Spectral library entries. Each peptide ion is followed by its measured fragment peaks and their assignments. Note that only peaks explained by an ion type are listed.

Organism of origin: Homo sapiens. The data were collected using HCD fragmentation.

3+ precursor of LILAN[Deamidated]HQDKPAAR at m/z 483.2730
110.07 16 imm(H)
158.09 5 y1-NH3
175.12 37 y1
199.18 100 a2
225.10 8 int N[Deamidated]H-CO
227.18 29 b2
253.09 4 int N[Deamidated]H
266.13 3 int HQ
381.15 7 int N[Deamidated]HQ
397.22 5 y4-NH3
414.25 36 y4
461.75 19 y8²⁺
519.26 6 y9²⁺
542.34 67 y5
602.31 8 y11-H2O²⁺
611.33 17 y11²⁺
657.36 30 y6
768.40 8 y7-NH3
785.43 30 y7
922.50 5 y8
Assignment confidence: 0.99

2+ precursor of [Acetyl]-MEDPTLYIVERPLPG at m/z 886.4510
136.08 4 imm(Y)
146.06 6 a1
171.11 5 int PT-CO
173.09 56 y2
174.06 8 b1
181.10 18 int PT-H2O
199.11 8 int PT
227.07 8 int ED-H2O
245.08 26 int ED
418.13 26 b3
475.25 5 int PTLY
539.33 32 y5
598.21 44 b5-H2O
616.23 19 b5
668.37 25 y6
711.31 43 b6-H2O
767.44 58 y7
880.52 65 y8
1043.59 100 y9
1156.67 26 y10
1354.77 25 y12
1389.68 9 b11
Assignment confidence: 0.99

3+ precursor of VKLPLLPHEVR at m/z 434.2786
175.12 19 y1
211.15 49 b2-NH3
228.17 14 b2
235.12 3 int PH
270.65 10 y4²⁺
274.19 8 y2
319.18 19 y5²⁺
323.25 3 b3-H2O
324.23 24 b3-NH3
341.26 8 b3
375.72 6 y6²⁺
401.26 3 y10³⁺
403.23 5 y3
480.79 36 y8²⁺
540.29 6 y4
637.35 100 y5
750.43 24 y6
863.51 14 y7
960.57 14 y8
Assignment confidence: 0.99

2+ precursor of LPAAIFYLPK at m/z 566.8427
120.08 40 imm(F)
129.10 20 y1-H2O
136.08 8 imm(Y)
141.10 30 int PA-CO
147.11 16 y1
169.10 42 int PA
183.15 27 a2
211.14 28 b2
226.16 18 y2-H2O
240.13 46 int PAA
244.17 100 y2
282.18 12 b3
311.14 9 int FY
325.22 21 a4
332.20 9 int AIF
353.22 31 b4
357.25 14 y3
424.22 18 int IFY
495.26 18 int AIFY
500.29 14 int PAAIF
510.30 81 y9²⁺
520.31 9 y4
663.35 27 int PAAIFY
667.38 34 y5
748.44 8 a7
776.43 20 b7
780.46 27 y6
851.50 54 y7
922.54 65 y8
1019.59 18 y9
Assignment confidence: 0.99

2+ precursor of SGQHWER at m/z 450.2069
110.07 72 imm(H)
117.07 4 a2
145.06 14 b2
158.09 8 y1-NH3
159.09 10 imm(W)
175.12 81 y1
186.09 8 int GQ
255.11 4 b3-H2O
296.15 4 int HW-CO
304.16 26 y2
314.15 60 y4²⁺
324.14 12 int HW
369.18 26 y5-H2O²⁺
369.67 26 y5-NH3²⁺
382.18 10 a4
406.69 18 y6²⁺
410.18 12 b4
441.21 3 prec-H2O²⁺
441.70 16 prec-NH3²⁺
473.21 7 y3-NH3
490.24 100 y3
627.30 88 y4
725.30 3 b6
755.35 3 y5
Assignment confidence: 0.99